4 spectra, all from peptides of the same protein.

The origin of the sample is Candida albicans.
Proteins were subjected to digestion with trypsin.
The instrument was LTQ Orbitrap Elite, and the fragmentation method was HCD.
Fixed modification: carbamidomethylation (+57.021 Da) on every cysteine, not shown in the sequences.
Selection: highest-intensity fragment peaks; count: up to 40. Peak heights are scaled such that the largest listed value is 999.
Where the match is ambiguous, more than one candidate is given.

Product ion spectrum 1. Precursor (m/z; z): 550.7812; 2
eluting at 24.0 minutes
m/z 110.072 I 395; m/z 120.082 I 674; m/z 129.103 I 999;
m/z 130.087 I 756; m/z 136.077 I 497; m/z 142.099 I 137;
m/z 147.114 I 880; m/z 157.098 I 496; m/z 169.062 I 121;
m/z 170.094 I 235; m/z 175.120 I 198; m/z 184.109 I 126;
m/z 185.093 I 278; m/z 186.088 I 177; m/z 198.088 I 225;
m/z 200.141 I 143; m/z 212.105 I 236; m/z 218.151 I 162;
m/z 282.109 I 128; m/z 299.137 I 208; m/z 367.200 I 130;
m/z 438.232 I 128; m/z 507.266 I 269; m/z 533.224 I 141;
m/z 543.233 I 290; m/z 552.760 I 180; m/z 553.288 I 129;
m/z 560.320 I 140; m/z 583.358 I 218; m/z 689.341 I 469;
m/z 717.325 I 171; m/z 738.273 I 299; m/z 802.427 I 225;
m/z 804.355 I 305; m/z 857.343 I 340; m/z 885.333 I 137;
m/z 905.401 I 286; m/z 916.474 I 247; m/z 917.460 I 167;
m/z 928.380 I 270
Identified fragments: 147.114 y_1+, 367.200 y_3+, 689.341 y_6+, 802.427 y_7+, 916.474 y_8+, 507.266 y_9++, 185.093 b_2+, 299.137 b_3+, 129.103 y_1-H2O+, 130.087 y_1-NH3+, 282.109 b_3-NH3+, 157.098 a_2+, 184.109 PN-CO internal, 186.088 NA internal, 212.105 PN internal, 110.072 H immonium, 136.077 Y immonium
Peptide matches: {"SPNLHNAGYK": "99%"}

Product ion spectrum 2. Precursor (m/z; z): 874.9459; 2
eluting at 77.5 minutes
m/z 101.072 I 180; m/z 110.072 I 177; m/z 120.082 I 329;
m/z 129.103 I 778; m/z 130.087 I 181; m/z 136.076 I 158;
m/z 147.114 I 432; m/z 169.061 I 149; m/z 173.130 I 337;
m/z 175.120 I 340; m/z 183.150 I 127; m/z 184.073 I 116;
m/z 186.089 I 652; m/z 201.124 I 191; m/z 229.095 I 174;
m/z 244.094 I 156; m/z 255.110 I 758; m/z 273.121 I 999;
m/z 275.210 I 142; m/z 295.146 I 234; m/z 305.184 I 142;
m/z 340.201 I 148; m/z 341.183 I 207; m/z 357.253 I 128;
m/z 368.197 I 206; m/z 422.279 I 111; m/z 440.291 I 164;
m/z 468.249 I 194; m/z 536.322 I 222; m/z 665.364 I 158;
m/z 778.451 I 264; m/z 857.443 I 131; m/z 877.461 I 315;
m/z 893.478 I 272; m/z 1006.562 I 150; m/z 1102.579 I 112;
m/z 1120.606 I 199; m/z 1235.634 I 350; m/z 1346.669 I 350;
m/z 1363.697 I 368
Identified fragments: 147.114 y_1+, 275.210 y_2+, 422.279 y_3+, 536.322 y_4+, 665.364 y_5+, 778.451 y_6+, 893.478 y_7+, 1006.562 y_8+, 1120.606 y_9+, 1235.634 y_10+, 1363.697 y_11+, 186.089 b_2+, 273.121 b_3+, 129.103 y_1-H2O+, 130.087 y_1-NH3+, 1346.669 y_11-NH3+, 169.061 b_2-NH3+, 255.110 b_3-H2O+, 368.197 b_4-H2O+, 173.130 SI-CO internal, 201.124 SI internal, 244.094 QD internal, 101.072 Q immonium, 120.082 F immonium
Peptide matches: {"ANSIQDNLDLENFKK": "99%"}

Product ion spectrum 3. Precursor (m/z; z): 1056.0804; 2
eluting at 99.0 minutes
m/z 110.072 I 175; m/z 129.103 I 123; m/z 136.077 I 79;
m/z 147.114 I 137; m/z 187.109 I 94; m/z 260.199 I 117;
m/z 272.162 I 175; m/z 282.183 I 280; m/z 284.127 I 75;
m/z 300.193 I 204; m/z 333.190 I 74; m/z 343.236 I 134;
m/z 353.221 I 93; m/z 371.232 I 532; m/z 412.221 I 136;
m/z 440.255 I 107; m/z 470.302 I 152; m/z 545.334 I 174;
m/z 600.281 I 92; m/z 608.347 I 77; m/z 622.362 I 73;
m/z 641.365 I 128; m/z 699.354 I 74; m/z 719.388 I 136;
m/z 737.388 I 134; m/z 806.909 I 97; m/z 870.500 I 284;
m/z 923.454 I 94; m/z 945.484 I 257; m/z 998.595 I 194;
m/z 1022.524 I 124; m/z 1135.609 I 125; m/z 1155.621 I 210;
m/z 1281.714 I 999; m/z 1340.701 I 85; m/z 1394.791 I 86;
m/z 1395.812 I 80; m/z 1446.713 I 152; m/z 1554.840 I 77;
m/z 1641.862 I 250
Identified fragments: 147.114 y_1+, 260.199 y_2+, 545.334 y_5+, 870.500 y_8+, 998.595 y_9+, 1281.714 y_12+, 641.365 y_12++, 1394.791 y_13+, 1554.840 y_14+, 1641.862 y_15+, 187.109 b_2+, 300.193 b_3+, 371.232 b_4+, 470.302 b_5+, 129.103 y_1-H2O+, 282.183 b_3-H2O+, 353.221 b_4-H2O+, 699.354 b_7-H2O+, 343.236 a_4+, 272.162 SLA internal, 284.127 PAD internal, 412.221 PADK internal, 622.362 PADKPL internal
Peptide matches: {"VSLAVSCIPADKPLDGEVLK": "99%"}

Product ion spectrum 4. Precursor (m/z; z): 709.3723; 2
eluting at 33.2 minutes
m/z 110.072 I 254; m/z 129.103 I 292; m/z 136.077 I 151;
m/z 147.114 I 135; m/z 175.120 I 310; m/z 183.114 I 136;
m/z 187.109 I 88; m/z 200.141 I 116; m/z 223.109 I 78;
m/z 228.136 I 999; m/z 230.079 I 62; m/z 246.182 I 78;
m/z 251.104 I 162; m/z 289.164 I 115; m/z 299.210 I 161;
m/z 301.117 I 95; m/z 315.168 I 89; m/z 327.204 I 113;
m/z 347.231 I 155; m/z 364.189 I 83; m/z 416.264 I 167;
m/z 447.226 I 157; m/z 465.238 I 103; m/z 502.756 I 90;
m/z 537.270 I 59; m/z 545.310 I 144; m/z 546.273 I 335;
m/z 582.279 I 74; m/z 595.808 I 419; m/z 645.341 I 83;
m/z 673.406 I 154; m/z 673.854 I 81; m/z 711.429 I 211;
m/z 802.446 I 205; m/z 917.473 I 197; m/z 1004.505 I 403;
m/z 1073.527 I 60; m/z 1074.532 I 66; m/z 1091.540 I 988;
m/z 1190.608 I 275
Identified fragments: 175.120 y_1+, 416.264 y_4+, 545.310 y_5+, 673.406 y_6+, 802.446 y_7+, 917.473 y_8+, 1004.505 y_9+, 502.756 y_9++, 1091.540 y_10+, 546.273 y_10++, 1190.608 y_11+, 595.808 y_11++, 645.341 y_12++, 673.854 y_13++, 228.136 b_3+, 327.204 b_4+, 1073.527 b_11+, 200.141 a_3+, 299.210 a_4+, 187.109 VS internal, 1074.532 b_11+ 13C
Peptide matches: {"AGVVSSDEKEAGLR": "99%"}

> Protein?
Pentafunctional AROM polypeptide (ARO1, Q5AME2).